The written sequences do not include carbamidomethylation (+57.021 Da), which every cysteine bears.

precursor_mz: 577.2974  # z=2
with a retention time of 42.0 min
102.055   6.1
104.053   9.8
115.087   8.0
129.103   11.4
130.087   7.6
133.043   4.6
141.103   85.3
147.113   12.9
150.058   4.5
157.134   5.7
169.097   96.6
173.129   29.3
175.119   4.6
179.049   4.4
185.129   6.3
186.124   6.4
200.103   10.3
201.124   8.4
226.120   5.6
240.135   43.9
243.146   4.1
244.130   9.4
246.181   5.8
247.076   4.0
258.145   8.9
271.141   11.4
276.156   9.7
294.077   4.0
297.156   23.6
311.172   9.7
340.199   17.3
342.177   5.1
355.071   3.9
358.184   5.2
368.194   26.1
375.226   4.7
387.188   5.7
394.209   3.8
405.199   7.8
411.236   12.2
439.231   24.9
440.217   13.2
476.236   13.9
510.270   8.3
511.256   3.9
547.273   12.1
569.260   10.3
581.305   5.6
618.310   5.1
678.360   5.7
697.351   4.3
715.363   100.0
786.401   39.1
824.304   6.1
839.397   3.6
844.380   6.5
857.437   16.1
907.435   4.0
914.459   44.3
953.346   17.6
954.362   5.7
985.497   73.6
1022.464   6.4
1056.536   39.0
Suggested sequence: PAAGAAPAAAEEK
P(correct): 99%
PTMs: none
Calculated monoisotopic mass: 1152.5775 Da
Precursor error: +2.4 ppm
Backbone bonds with an ion: 12 of 12
From protein: Large ribosomal subunit protein P2 (RPLP2, A0A1D5PMT8)
Residues: 82-94
Taxon: Gallus gallus
Precursor neutral mass: 1152.580 Da
Residues the ladder does not order: none
Peak identities:
y1 147.113
y2 276.156
y3 405.199
y4 476.236
y5 547.273
y6 618.310
y7 715.363
y7²⁺ 358.184
y8 786.401
y9 857.437
y10 914.459
y11 985.497
y12 1056.536
b2 169.097
b3 240.135
b4 297.156
b5 368.194
b6 439.231
b9 678.360
y1-H2O 129.103
y1-NH3 130.087
y2-H2O 258.145
y3-H2O 387.188
y7-H2O 697.351
a2 141.103
a5 340.199
a6 411.236
int. AAG 200.103
int. AAGA 271.141
int. AAPA 311.172
int. PAAAE 440.217
int. PAAAEE 569.260
E immonium 102.055

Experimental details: Recorded for this sample: organism: Gallus gallus; fraction: high-pH fraction 7. Enzyme used for proteolysis: trypsin. Instrument used: Q Exactive. Fragmentation used: HCD.